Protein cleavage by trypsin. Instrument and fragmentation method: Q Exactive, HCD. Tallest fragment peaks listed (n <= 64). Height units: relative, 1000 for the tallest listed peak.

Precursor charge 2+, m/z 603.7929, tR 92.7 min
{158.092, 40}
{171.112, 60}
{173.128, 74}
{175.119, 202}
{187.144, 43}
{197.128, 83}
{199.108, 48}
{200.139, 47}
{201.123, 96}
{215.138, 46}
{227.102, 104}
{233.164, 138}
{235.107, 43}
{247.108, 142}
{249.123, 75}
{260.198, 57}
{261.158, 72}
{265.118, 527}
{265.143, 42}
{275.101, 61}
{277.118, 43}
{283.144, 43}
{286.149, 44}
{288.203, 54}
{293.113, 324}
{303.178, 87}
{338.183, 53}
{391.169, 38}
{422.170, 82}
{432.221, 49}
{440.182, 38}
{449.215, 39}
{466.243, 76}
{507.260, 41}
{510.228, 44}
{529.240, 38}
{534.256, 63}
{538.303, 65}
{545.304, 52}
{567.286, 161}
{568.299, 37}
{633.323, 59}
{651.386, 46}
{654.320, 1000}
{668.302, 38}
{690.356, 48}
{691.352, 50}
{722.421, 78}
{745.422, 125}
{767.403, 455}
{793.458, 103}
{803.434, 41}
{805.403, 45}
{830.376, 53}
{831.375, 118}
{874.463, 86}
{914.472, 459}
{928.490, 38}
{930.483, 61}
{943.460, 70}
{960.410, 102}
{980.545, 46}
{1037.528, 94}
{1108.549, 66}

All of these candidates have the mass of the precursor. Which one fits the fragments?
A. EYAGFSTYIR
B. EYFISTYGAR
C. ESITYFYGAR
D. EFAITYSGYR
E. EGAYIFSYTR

Option B.

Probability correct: 0.99
Matched peaks:
ion	m/z
y1-NH3	158.092
int. IS-CO	173.128
y1	175.119
int. IS	201.123
int. FI-CO	233.164
int. FI	261.158
a2	265.118
b2-H2O	275.101
y3-NH3	286.149
b2	293.113
y3	303.178
b3-H2O	422.170
b3	440.182
y4-NH3	449.215
y4	466.243
y5	567.286
y6	654.320
y7	767.403
y8	914.472